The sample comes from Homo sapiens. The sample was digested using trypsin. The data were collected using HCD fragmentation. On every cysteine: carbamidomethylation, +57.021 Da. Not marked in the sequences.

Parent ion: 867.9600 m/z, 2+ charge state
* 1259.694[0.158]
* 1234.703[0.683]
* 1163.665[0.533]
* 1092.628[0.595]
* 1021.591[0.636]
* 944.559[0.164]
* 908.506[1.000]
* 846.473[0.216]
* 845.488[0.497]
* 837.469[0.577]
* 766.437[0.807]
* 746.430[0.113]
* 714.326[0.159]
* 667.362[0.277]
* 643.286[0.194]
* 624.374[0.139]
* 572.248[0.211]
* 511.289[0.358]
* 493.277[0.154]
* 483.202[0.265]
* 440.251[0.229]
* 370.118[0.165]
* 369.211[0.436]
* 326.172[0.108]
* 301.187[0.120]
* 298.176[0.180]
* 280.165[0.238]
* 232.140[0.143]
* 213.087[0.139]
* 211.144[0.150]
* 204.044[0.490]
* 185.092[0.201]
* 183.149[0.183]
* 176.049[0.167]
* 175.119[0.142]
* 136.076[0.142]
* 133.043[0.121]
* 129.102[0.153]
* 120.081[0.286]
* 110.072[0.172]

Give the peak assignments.
imm. H 110.07
imm. C(cam) 133.04
y1 175.12
a1 176.05
internal PS 185.09
b1 204.04
y2 232.14
internal PSI-H2O 280.17
internal PSI 298.18
internal PSIA 369.21
b3-H2O 370.12
internal PSIAA 440.25
b4-H2O 483.20
internal PSIAAA 511.29
b5 572.25
b6 643.29
y6 667.36
b7 714.33
y7 766.44
y8 837.47
y9 908.51
y10 1021.59
y11 1092.63
y12 1163.67
y13 1234.70

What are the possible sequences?
[Carbamyl]-CPSIAAAIAAVNALHGR
Probability correct: 99%
Alternatives: none